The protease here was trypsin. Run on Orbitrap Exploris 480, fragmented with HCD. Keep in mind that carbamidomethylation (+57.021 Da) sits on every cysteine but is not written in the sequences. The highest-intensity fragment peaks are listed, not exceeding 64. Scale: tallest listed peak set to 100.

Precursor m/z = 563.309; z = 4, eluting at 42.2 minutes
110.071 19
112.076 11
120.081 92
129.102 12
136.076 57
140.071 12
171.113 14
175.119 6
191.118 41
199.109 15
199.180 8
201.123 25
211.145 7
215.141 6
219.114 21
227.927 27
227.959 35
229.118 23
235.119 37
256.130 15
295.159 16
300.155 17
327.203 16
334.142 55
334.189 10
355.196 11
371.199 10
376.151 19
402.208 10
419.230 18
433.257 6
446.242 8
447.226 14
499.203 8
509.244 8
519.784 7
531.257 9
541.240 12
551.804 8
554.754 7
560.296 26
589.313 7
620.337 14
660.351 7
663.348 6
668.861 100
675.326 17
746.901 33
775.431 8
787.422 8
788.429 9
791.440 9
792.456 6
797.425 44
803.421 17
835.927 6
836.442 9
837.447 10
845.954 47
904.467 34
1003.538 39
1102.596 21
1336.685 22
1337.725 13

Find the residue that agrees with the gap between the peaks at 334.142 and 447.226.
Spacing 113.084 -> leucine or isoleucine (L/I), residue mass 113.084.

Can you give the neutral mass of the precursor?
From (m/z − 1.00728) × 4 we get 2249.207 Da.

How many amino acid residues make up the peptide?
20 residues.

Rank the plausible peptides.
FADLLPTGVPHVVTKDTHFR
Reliability: firm, 99%

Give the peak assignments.
y11^2 668.861 | immonium F 120.081 | b3 334.142 | b16^2 845.954 | y14^2 797.425 | a2 191.118 | y8 1003.538 | int(PH) 235.119 | y7 904.467 | y13^2 746.901 | y4 560.296 | int(VT) 201.123 | int(DL) 229.118 | y9 1102.596 | b2 219.114 | immonium H 110.071 | a4 419.230 | y6 803.421 | int(ADL) 300.155 | y5 675.326 | int(PT) 199.109 | int(PTG) 256.130 | b4 447.226 | y10^2 620.337 | int(PT-CO) 171.113 | int(PTGV) 355.196 | y6^2 402.208 | b16-NH3^2 837.447 | int(VPH) 334.189 | y14-H2O^2 788.429 | y9^2 551.804 | y11^3 446.242 | int(PTGVPH) 589.313 | y11-NH3^2 660.351 | int(LP) 211.145 | int(VPHV) 433.257 | y1 175.119

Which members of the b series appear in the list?
b2, b3, b4 and b16.

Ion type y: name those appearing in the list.
y1, y4, y5, y6, y7, y8, y9, y10, y11, y13 and y14.

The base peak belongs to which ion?
The peak at m/z 668.861 comes from y11^2, that is, the last 11 residues (PHVVTKDTHFR), charge 2+.

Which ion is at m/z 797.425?
m/z 797.425: y14^2, the last 14 residues (TGVPHVVTKDTHFR), charge 2+.